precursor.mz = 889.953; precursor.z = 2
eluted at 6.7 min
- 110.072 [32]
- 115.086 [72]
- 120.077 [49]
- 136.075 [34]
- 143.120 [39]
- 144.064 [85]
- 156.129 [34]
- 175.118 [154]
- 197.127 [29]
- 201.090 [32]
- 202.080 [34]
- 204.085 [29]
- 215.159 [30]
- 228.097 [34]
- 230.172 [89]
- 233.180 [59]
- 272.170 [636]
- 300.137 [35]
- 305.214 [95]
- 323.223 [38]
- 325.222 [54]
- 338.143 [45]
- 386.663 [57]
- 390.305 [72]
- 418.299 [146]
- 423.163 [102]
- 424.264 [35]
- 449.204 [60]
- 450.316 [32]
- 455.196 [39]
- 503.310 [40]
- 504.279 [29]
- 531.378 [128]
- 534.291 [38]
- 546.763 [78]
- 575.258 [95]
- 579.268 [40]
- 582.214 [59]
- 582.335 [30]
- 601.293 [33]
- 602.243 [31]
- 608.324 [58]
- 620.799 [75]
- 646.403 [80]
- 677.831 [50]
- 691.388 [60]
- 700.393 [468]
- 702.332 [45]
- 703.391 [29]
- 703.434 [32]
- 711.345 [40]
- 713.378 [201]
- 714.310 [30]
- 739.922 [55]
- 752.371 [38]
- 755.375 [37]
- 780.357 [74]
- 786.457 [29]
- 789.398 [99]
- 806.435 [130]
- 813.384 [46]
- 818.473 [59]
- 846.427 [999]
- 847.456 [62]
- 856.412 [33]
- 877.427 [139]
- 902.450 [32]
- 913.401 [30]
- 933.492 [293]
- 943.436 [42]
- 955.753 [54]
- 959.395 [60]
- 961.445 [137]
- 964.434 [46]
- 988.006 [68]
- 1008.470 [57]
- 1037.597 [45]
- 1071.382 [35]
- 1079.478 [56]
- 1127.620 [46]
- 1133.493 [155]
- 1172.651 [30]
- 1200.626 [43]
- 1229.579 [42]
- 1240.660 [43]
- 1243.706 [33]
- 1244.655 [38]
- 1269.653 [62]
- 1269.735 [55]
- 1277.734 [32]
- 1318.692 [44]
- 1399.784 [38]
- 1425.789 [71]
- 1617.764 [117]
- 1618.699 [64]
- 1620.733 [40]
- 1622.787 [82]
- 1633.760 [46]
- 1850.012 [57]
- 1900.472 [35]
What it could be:
1. [TMTpro]-LLDGDDGPLRC[Trioxidation]PR (90%)
PTMs: a TMTpro tag on the N-terminus and trioxidation on C11
Elemental formula: C67[13C]7H124N20[15N]2O26S
Intensity explained: 42%
Source protein: Copine-6 (CPNE6, O95741)
Residues: 481-493
Measured neutral mass: 1777.891 Da
Order taken from the database: P8-L9
Ion assignments: 175.118 -> y_1, 272.170 -> y_2, 305.214 -> cleaved tag, 390.305 -> a_1, 418.299 -> b_1, 423.163 -> y_3, 424.264 -> int GPLR, 531.378 -> b_2, 579.268 -> y_4, 646.403 -> b_3, 703.434 -> b_4, 789.398 -> y_6, 818.473 -> b_5, 846.427 -> y_7, 933.492 -> b_6, 943.436 -> y_8-H2O, 961.445 -> y_8, 1133.493 -> y_10, 1200.626 -> b_9

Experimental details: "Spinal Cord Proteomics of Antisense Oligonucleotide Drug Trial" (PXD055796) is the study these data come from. The material is from Homo sapiens. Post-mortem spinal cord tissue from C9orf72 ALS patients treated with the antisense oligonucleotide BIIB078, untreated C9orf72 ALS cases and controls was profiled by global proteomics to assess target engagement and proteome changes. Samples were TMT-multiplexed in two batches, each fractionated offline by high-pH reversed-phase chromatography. Protease for the digest: trypsin. Instrument: Orbitrap Astral (fragmentation by HCD).